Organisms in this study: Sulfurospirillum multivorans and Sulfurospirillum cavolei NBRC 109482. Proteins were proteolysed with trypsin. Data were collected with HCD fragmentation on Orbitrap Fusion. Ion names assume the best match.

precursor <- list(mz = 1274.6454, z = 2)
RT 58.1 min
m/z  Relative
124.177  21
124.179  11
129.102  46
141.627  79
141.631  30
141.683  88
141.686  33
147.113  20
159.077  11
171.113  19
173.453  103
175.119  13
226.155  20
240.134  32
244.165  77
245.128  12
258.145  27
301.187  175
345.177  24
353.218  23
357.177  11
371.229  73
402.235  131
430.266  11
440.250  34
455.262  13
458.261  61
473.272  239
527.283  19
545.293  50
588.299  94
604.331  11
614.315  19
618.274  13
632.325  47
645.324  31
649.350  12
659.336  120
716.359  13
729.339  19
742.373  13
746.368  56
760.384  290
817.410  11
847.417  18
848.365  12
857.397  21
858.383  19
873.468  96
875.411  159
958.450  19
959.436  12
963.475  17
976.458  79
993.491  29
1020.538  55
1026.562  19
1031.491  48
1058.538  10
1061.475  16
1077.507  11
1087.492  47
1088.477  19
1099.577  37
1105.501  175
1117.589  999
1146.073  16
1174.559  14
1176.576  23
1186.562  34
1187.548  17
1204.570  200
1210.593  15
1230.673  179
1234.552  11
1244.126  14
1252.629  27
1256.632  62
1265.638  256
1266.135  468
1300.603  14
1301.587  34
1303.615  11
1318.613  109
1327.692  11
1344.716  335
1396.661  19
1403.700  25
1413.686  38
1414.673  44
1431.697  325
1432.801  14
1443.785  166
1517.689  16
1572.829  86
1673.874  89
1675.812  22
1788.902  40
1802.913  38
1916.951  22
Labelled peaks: y11+ = 1117.589, p-NH3++ = 1266.135, y13+ = 1344.716, b13+ = 1431.697, y8+ = 760.384, p-H2O++ = 1265.638, y5+ = 473.272, b11+ = 1204.570, y12+ = 1230.673, y3+ = 301.187, b10+ = 1105.501, y14+ = 1443.785, b8+ = 875.411, y4+ = 402.235, y7+ = 659.336, b12+ = 1318.613, y9+ = 873.468, y6+ = 588.299, y16+ = 1673.874, y15+ = 1572.829, b9+ = 976.458, y2+ = 244.165, b3+ = 371.229, b4+ = 458.261, b7+ = 746.368, y10+ = 1020.538, b5+ = 545.293, b10-H2O+ = 1087.492, b6+ = 632.325, y1-H2O+ = 129.102, b13-NH3+ = 1414.673, b16+ = 1788.902, y17+ = 1802.913, b13-H2O+ = 1413.686, y11-H2O+ = 1099.577, b12-NH3+ = 1301.587, b4-H2O+ = 440.250, b11-H2O+ = 1186.562, b2-H2O+ = 240.134, int. PFITAD = 645.324, y19-H2O++ = 993.491, b2+ = 258.145, a13+ = 1403.700, b3-H2O+ = 353.218, a11+ = 1176.576, y18+ = 1916.951, b15+ = 1675.812, b8-H2O+ = 857.397, y2-H2O+ = 226.155, y1+ = 147.113, b8-NH3+ = 858.383, b7-NH3+ = 729.339, b5-H2O+ = 527.283, b10-NH3+ = 1088.477, b6-H2O+ = 614.315, b9-H2O+ = 958.450, a8+ = 847.417, b11-NH3+ = 1187.548, y22++ = 1146.073, y23++ = 1210.593, b12-H2O+ = 1300.603, b13++ = 716.359, y8-H2O+ = 742.373, y5-H2O+ = 455.262, b9-NH3+ = 959.436, int. PF = 245.128, y13-NH3+ = 1327.692, a4+ = 430.266, a10+ = 1077.507, int. TG = 159.077, a6+ = 604.331
Interpretation: KELSSSNETEVNLPFITADATGPK
Certainty: 0.99
Calculated monoisotopic mass: 2547.2704 Da
Mass error: +2.3 ppm
Cleavages seen: 23 of 23
Protein match: Chaperone protein DnaK (dnaK, A0AA86AMD5)
Organism: Sulfurospirillum multivorans
Order taken from the database: none